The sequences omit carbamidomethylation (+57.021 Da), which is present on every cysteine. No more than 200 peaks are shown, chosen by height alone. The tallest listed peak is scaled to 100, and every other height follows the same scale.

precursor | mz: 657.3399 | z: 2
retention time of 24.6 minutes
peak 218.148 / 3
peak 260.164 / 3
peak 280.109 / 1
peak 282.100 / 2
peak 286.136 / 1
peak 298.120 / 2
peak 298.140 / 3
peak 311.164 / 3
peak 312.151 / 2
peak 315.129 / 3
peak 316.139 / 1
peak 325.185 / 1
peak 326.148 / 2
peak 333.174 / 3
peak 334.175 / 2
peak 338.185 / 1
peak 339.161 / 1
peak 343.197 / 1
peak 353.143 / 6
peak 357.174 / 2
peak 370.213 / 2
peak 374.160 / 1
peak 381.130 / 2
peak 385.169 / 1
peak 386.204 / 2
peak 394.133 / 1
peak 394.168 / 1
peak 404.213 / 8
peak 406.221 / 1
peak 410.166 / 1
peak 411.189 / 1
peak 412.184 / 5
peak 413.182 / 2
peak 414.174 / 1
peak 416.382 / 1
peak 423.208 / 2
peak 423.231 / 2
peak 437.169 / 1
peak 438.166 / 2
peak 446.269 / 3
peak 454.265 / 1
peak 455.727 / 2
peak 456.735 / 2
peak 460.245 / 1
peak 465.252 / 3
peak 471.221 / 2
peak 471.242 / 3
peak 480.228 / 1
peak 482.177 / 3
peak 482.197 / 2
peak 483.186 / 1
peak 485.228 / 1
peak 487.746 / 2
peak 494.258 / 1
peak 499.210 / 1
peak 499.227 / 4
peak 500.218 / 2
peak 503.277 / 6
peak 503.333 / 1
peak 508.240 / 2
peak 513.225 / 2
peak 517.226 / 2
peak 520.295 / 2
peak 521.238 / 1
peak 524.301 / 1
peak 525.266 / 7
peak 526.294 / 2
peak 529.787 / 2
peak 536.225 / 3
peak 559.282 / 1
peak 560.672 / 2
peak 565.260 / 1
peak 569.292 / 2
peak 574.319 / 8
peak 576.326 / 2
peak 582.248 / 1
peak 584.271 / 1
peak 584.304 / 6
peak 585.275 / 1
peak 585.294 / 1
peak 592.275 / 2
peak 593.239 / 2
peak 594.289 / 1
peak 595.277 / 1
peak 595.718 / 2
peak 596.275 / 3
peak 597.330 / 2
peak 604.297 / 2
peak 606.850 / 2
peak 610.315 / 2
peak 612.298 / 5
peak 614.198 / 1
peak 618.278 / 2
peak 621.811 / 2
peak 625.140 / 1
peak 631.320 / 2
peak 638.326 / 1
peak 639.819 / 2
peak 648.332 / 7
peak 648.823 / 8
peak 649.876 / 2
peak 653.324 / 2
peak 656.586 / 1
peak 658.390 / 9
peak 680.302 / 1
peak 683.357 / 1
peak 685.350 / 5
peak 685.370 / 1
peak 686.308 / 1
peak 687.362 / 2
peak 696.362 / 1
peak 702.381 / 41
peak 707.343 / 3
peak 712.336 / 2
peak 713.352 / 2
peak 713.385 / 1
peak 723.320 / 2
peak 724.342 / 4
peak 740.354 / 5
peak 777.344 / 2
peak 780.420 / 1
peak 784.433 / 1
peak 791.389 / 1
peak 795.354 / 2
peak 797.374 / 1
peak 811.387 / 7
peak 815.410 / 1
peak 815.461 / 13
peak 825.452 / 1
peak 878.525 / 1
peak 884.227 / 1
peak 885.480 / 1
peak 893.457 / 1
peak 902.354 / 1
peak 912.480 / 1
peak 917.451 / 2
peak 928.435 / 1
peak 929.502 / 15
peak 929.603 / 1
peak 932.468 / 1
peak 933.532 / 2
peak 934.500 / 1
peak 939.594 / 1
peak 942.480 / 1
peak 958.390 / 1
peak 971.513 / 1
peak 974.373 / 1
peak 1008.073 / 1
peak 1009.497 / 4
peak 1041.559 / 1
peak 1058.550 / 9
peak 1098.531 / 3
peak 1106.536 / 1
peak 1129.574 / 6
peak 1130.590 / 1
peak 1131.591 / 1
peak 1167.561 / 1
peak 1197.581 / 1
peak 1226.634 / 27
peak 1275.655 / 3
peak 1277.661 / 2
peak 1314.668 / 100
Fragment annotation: y2+ +AK = 218.148 | y3+ +D = 333.174 | y4+ +A = 404.213 | y5+ +V = 503.277 | y6+ +A = 574.319 | y7+ +Q = 702.381 | y8+ +I = 815.461 | y9+ +N = 929.502 | y9++ = 465.252 | y10+ +E = 1058.550 | y10++ = 529.787 | y11+ +A = 1129.574 | y12+ +P = 1226.634 | b4+ = 385.169 | b5+ +N = 499.210 | b6+ +I = 612.298 | b7+ +Q = 740.354 | b8+ +A = 811.387 | b12+ = 1167.561 | y4-H2O+ = 386.204 | y7-NH3+ = 685.350 | y9-NH3+ = 912.480 | b5-NH3+ = 482.197 | b6-H2O+ = 594.289 | b6-NH3+ = 595.277 | b7-NH3+ = 723.320 | a4+ = 357.174 | a5+ = 471.221 | a6+ = 584.304 | prec-H2O++ = 648.332 | prec-NH3++ = 648.823 | int. VAD = 286.136 | int. PAE = 298.140 | int. AEN = 315.129 | int. PAEN = 412.184 | int. PAENI = 525.266 | int. PAENIQ = 653.324 | y3+ 13C = 334.175
Assignment: SPAENIQAVADAK
How sure: almost certain
Could also be: -
Mods: none | Formula: C55H92N16O21 | Monoisotopic mass: 1312.6623 Da | Error: +2.2 ppm | Intensity explained: 42% | Bonds covered: 12 of 12 | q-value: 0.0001 | Protein: Fructose-1,6-bisphosphatase (glpX, A0A0H3C840) | Protein's organism: Caulobacter vibrioides | Measured neutral mass: 1312.665 Da

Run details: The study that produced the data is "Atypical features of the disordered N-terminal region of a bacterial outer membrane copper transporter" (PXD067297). The sample was obtained from Caulobacter vibrioides NA1000. Proteins were subjected to digestion with trypsin. The spectra were recorded on timsTOF Pro.